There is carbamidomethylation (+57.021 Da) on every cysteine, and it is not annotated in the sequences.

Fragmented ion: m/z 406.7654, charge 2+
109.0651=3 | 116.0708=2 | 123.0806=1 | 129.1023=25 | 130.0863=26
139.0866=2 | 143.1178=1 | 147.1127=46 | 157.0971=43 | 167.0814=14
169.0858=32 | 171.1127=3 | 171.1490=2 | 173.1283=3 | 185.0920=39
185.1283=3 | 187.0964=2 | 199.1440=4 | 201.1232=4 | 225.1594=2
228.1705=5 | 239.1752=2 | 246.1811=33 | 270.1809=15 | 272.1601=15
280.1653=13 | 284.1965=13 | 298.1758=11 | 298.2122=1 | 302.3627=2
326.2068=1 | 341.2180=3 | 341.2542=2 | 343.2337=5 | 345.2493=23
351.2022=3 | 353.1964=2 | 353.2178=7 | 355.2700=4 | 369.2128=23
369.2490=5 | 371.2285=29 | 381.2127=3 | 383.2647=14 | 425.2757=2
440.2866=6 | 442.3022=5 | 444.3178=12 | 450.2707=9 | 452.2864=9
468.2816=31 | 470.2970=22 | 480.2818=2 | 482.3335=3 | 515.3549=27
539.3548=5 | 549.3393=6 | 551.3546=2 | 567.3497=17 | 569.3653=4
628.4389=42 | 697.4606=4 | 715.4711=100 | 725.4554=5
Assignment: PSLAVVVK (almost certain)
PTMs: none
Chemical formula: C38H69N9O10
Theoretical neutral mass: 811.5167 Da
Explained intensity: 84%
Bond coverage: 7 of 7
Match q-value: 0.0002
Observed mass: 811.516 Da
Termini: one end was not made by the enzyme
Fragment matches:
y1-18 129.10
y1-17 130.09
int(AV-28) 143.12
y1 147.11
a2 157.10
b2-18 167.08
int(AV) 171.11
int(VV-28) 171.15
int(SL-28) 173.13
b2 185.09
int(LA) 185.13
int(VV) 199.14
int(SL) 201.12
y2-18 228.17
y2 246.18
a3 270.18
int(SLA) 272.16
b3-18 280.17
int(LAV) 284.20
b3 298.18
int(VVV) 298.21
a4 341.22
y3 345.25
b4-18 351.20
b4 369.21
int(AVVV) 369.25
int(SLAV) 371.23
int(LAVV) 383.26
a5 440.29
y4 444.32
b5-18 450.27
b5 468.28
y5 515.35
a6 539.35
b6-18 549.34
b6 567.35
y6 628.44
y7-18 697.46
y7 715.47

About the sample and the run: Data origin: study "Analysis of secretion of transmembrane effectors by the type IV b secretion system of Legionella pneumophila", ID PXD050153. The material is from Legionella pneumophila. The study asks how transmembrane-domain effectors of Legionella pneumophila are secreted by the type IVb (Dot/Icm) secretion system. Bacterial crude membranes were separated on a sucrose density gradient into 12 fractions, and fractions were analysed by in-gel digestion and LC-MS/MS to profile effector localisation. Some inner membrane samples were urea-extracted before analysis. Proteolysis was carried out with trypsin. The peptide ions were fragmented by HCD; the mass spectrometer was Q Exactive.